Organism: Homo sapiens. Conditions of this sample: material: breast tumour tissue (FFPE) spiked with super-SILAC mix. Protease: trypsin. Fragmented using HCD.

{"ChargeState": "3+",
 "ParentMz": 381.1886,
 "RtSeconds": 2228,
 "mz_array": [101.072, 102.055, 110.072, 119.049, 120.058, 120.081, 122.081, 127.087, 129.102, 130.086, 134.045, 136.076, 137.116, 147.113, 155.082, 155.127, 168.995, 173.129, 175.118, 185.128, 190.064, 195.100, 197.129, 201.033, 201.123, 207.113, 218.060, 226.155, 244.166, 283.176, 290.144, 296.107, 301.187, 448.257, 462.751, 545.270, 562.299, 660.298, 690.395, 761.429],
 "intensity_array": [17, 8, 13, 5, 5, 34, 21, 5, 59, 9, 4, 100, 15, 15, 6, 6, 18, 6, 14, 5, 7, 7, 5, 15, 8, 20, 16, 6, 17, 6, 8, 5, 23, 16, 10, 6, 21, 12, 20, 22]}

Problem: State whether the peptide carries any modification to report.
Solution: Yes. To be listed: carbamidomethylation on C2.

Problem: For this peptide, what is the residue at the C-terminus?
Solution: The residue is lysine (K).

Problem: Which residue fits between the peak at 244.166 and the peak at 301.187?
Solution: The step is 57.021; glycine (G) has residue mass 57.021 and matches it.

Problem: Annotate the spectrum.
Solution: y1 147.113 | y2 244.166 | y3 301.187 | y4 448.257 | y5 562.299 | y6 690.395 | y7 761.429 | y8²⁺ 462.751 | b2 218.060 | y1-H2O 129.102 | y1-NH3 130.086 | y2-H2O 226.155 | y3-H2O 283.176 | y5-NH3 545.270 | a2 190.064 | internal-GP-CO 127.087 | internal-GP 155.082 | immonium F 120.081 | immonium Y 136.076

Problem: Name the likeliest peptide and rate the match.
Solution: GC(+57.02)YAKNFGPK (99%)

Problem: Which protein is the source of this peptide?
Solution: Cysteine and glycine-rich protein 1 (CSRP1, P21291), residues 169 to 178; the same sequence is also encoded elsewhere (other genes: 1).